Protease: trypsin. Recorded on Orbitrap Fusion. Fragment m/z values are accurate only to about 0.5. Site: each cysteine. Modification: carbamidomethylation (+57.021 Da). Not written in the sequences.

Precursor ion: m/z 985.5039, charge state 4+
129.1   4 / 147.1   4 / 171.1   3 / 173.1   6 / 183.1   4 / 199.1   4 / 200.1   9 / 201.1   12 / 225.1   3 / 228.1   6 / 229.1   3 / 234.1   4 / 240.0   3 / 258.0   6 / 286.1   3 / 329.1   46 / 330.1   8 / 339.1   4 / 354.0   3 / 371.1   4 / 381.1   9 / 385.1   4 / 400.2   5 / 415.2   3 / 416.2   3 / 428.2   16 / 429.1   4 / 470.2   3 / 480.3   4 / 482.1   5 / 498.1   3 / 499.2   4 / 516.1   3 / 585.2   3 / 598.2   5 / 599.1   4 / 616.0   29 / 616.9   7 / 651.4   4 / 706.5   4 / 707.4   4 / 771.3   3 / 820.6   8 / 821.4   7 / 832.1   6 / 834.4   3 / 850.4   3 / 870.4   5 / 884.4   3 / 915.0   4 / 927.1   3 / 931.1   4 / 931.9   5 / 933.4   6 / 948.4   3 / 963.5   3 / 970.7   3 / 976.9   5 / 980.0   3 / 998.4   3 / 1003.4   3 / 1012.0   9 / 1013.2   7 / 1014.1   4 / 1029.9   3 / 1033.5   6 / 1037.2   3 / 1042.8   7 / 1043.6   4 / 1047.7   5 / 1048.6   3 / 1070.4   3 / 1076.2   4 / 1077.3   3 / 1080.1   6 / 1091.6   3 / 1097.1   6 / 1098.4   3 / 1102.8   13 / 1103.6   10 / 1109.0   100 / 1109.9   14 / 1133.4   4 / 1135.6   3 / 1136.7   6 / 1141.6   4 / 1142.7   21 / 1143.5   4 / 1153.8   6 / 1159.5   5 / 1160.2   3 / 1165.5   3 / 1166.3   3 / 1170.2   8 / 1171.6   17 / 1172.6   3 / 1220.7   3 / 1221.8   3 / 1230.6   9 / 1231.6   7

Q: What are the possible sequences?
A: AEQVSTPTSELNELTGTDHTSTPIQAPPSKDLLVFSK
P(correct): 0.99
Alternatives: n/a

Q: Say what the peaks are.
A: y1-H2O+ 129.1, y1+ 147.1, a2+ 173.1, b2+ 201.1, y2+ 234.1, b3+ 329.1, y3+ 381.1, b4+ 428.2, b4+ 13C 429.1, y4+ 480.3, b6-H2O+ 598.2, y11++ 616.0, y6+ 706.5, y19++ 1033.5, y31-H2O+++ or y31-NH3+++ 1102.8, y31+++ 1109.0, y33+++ 1171.6, y11+ 1230.6, y11+ 13C 1231.6

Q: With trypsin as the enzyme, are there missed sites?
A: 1, namely after K30.